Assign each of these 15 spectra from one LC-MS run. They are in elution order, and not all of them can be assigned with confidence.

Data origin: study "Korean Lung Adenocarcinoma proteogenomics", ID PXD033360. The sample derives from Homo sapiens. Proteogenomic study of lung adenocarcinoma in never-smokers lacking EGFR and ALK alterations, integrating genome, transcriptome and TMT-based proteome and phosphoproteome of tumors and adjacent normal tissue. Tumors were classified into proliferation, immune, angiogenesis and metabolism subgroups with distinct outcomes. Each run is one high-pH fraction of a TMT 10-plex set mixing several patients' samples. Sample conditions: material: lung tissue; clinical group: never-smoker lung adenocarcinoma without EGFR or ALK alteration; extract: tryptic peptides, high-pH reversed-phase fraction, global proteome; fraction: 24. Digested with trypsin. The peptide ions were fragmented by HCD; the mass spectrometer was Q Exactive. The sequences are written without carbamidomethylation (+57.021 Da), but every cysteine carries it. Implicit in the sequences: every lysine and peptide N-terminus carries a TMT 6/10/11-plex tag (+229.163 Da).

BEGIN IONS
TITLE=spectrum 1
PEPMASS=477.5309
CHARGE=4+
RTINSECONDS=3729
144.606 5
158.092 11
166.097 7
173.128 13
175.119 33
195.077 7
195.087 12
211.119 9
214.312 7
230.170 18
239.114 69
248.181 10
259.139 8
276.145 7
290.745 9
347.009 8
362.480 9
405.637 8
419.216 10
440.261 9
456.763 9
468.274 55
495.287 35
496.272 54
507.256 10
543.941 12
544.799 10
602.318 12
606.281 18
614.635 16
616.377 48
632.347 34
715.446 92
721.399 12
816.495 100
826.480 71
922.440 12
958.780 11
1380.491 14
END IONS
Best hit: not identified

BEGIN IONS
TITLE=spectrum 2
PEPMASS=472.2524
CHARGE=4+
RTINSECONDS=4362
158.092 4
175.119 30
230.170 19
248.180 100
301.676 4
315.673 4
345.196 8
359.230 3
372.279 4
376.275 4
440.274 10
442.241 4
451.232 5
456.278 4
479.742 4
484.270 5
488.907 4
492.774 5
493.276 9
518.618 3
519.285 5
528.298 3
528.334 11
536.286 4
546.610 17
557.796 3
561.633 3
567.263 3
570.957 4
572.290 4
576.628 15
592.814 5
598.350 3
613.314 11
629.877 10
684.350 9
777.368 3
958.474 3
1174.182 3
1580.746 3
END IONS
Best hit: unidentified

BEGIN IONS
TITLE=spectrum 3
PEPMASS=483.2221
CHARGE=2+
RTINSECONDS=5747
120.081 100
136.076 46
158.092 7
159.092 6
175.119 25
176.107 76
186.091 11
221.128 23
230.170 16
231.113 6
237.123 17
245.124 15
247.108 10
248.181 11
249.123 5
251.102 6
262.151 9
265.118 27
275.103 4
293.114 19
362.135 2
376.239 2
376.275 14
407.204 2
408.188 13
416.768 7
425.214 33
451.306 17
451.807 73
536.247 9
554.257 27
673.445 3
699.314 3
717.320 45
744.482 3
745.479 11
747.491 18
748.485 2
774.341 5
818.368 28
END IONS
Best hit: no confident match

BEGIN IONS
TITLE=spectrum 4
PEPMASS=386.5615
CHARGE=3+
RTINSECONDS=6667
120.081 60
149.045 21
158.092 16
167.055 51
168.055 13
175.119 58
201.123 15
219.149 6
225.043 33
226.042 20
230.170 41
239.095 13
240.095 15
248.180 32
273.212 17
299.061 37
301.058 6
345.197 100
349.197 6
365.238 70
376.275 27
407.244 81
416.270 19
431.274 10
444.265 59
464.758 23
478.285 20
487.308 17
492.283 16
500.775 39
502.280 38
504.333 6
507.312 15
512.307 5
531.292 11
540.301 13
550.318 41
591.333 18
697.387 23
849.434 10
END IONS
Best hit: unknown

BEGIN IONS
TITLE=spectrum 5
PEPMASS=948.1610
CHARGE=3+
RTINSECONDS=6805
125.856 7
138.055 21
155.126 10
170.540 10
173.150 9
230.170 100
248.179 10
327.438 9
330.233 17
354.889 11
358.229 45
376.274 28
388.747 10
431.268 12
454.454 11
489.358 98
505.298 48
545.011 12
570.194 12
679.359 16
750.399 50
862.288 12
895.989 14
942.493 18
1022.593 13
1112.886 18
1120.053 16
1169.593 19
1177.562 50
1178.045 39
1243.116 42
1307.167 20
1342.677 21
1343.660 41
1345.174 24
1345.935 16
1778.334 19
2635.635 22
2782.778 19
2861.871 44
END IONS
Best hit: QFSSASSQQGQEEKEEDLK
Confidence: highly likely
Identified fragments: 230.17 -> intact tag, 489.36 -> y2, 750.40 -> b5, 1177.56 -> b17++, 505.30 -> b2, 358.23 -> b1, 1243.12 -> y18++, 376.27 -> y1, 1169.59 -> y17++, 942.49 -> parent-NH3+++, 330.23 -> a1, 679.36 -> b4, 1120.05 -> b16++, 895.99 -> y11++

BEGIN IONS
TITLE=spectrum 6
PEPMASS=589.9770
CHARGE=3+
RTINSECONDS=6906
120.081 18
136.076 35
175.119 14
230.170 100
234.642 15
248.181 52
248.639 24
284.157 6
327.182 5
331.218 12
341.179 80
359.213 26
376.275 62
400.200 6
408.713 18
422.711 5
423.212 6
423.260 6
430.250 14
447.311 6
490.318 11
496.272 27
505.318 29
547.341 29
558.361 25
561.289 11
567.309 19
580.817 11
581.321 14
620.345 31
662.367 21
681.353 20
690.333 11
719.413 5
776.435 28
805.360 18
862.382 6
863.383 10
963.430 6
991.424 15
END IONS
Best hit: no reliable match

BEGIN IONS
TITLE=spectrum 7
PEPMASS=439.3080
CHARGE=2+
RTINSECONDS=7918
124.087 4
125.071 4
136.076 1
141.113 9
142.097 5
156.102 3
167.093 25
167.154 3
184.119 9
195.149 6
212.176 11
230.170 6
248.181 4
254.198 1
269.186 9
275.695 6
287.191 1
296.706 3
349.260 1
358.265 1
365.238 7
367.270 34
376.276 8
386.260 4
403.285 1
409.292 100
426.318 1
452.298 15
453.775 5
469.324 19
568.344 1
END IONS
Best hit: none found

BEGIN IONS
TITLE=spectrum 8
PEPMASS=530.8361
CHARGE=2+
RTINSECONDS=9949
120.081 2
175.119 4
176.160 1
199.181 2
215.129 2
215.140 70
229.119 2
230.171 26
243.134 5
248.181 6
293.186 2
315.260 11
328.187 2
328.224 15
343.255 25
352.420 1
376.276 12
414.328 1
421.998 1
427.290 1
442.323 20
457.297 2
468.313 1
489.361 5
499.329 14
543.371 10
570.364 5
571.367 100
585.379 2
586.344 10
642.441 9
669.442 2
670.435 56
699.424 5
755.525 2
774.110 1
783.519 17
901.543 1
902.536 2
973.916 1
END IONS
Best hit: not identified

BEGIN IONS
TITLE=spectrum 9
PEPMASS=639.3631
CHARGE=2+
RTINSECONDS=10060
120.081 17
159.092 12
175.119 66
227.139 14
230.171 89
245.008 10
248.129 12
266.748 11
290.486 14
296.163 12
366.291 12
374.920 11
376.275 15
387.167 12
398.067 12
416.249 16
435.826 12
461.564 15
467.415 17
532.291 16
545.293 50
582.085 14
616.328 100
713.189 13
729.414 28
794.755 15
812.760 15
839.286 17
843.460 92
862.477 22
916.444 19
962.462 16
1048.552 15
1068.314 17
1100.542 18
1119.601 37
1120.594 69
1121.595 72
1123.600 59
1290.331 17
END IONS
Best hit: WEAINIFR
Confidence: more likely than not
Identified fragments: 616.33 -> b3, 843.46 -> b5, 230.17 -> intact tag, 175.12 -> y1, 545.29 -> b2, 729.41 -> b4, 862.48 -> y7, 120.08 -> imm(F), 416.25 -> b1, 532.29 -> y4-NH3, 159.09 -> imm(W)

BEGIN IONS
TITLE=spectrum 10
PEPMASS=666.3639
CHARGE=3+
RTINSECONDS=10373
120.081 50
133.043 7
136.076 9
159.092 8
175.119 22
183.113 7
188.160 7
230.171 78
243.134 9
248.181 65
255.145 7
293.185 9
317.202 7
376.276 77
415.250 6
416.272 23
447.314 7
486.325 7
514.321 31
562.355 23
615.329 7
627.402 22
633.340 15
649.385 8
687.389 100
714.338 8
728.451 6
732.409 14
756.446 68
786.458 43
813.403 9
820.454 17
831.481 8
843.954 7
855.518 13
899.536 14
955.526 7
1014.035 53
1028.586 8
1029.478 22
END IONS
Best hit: QGVLEVLSEVECHLR
Confidence: highly likely
Identified fragments: 230.17 -> intact tag, 756.45 -> b5, 514.32 -> b3, 175.12 -> y1, 1029.48 -> y8, 627.40 -> b4, 855.52 -> b6, 813.40 -> y6, 714.34 -> y5, 133.04 -> imm(C(cam)), 486.33 -> a3, 415.25 -> b2, 728.45 -> a5

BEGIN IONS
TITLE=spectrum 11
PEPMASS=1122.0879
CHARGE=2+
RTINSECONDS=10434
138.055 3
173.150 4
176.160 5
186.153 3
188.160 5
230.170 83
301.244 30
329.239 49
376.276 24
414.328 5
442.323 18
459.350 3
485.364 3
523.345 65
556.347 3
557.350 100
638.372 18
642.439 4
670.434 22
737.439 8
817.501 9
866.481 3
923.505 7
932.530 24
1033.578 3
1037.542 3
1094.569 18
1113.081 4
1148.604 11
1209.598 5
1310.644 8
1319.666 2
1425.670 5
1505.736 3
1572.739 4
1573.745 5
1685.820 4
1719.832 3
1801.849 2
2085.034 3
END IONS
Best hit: no confident match

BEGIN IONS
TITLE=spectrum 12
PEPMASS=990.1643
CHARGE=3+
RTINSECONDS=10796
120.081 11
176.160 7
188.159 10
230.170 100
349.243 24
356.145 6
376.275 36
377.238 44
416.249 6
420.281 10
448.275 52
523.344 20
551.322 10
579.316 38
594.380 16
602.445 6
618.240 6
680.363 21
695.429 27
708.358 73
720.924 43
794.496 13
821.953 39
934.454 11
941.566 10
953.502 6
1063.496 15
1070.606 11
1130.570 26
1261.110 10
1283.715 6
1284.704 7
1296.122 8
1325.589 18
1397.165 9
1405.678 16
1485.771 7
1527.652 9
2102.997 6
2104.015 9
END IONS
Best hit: unknown

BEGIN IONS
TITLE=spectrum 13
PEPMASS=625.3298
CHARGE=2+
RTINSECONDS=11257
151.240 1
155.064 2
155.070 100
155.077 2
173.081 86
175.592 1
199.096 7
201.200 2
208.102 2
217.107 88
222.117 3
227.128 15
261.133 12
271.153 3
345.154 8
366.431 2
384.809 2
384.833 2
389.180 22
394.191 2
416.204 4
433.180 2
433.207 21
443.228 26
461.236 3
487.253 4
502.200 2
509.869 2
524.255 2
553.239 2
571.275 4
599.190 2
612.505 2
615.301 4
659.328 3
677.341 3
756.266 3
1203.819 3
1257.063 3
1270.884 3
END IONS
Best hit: no reliable match

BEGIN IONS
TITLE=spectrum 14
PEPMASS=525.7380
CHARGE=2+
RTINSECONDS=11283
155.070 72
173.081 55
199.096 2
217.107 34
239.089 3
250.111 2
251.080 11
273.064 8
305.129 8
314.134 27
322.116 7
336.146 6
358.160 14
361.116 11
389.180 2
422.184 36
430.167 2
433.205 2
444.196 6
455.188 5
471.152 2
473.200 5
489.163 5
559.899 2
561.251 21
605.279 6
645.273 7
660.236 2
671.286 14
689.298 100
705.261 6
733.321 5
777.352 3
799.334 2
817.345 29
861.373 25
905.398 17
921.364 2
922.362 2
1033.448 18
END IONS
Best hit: unidentified

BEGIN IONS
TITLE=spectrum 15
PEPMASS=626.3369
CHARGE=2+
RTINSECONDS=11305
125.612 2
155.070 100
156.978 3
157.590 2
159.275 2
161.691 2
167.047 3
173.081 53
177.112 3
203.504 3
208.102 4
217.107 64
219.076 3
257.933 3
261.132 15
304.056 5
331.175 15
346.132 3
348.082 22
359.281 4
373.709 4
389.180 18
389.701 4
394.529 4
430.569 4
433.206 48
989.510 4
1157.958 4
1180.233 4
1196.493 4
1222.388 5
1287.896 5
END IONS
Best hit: unassigned